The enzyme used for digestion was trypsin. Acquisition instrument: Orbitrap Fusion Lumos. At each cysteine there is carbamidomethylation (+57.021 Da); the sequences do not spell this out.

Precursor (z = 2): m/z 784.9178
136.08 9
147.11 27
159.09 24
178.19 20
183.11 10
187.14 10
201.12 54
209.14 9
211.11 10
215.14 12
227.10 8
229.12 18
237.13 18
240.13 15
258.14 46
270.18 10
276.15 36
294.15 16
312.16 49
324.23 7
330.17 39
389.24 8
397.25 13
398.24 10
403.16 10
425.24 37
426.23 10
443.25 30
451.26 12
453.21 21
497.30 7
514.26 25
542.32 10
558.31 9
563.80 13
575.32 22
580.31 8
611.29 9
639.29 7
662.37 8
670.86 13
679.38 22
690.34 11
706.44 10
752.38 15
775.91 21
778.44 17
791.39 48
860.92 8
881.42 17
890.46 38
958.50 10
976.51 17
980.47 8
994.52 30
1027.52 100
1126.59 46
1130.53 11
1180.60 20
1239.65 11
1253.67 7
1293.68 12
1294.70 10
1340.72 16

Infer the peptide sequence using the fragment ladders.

The 2+ precursor ion, m/z 784.9178, has neutral mass 1567.821 Da.

Stepping through the y ions from the C-terminus, beginning from water plus a proton (19.018):
y1 147.11: +128.09 = K
y2 276.15: +129.04 = E
y3 389.24: +113.09 = L/I
y4 575.32: +186.08 = W
y5 690.34: +115.02 = D
y6 791.39: +101.05 = T
y7 890.46: +99.07 = V
y8 1027.52: +137.06 = H
y9 1126.59: +99.07 = V
y11 1340.72: +214.13 = a gap consistent with L/I + T
MH+ exceeds the last y ion by 228.11, corresponding to a gap consistent with D + L/I, or E + V, or M + P

b series, N-terminal residue first, counted from a proton (1.007):
b2 229.12: +228.11 = a gap consistent with D + L/I, or E + V, or M + P
b3 330.17: +101.05 = T
b4 443.25: +113.08 = L/I
b5 542.32: +99.07 = V
b6 679.38: +137.06 = H
b7 778.44: +99.06 = V
b9 994.52: +216.08 = a gap consistent with D + T, or E + S
b10 1180.60: +186.08 = W
b11 1293.68: +113.08 = L/I
Delta (MH+ - H2O - last b): 257.14 = a gap consistent with E + K, or R + T

The steps fix {228.11}TLVHVTDWLEK, where a mass stands for residues that they leave open. L = Leu or Ile.

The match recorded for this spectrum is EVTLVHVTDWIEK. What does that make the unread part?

228.11 = EV (calculated 228.111)
Whole peptide: calculated 1567.825 Da, measured 1567.821.

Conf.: 99%
Explained peaks: 147.11 (y1 +K), 276.15 (y2 +E), 389.24 (y3 +I), 575.32 (y4 +W), 690.34 (y5 +D), 791.39 (y6 +T), 890.46 (y7 +V), 1027.52 (y8 +H), 514.26 (y8++), 1126.59 (y9 +V), 563.80 (y9++), 1340.72 (y11 +TL), 670.86 (y11++), 229.12 (b2 +EV), 330.17 (b3 +T), 443.25 (b4 +L), 542.32 (b5 +V), 679.38 (b6 +H), 778.44 (b7 +V), 994.52 (b9 +TD), 1180.60 (b10 +W), 1293.68 (b11 +I), 258.14 (y2-H2O), 211.11 (b2-H2O), 312.16 (b3-H2O), 425.24 (b4-H2O), 976.51 (b9-H2O), 201.12 (a2), 775.91 (parent-H2O++), 187.14 (int. TL-CO), 209.14 (int. VH-CO), 215.14 (int. TL), 237.13 (int. VH), 403.16 (int. TDW), 451.26 (int. TLVH), 453.21 (int. HVTD), 159.09 (immonium W)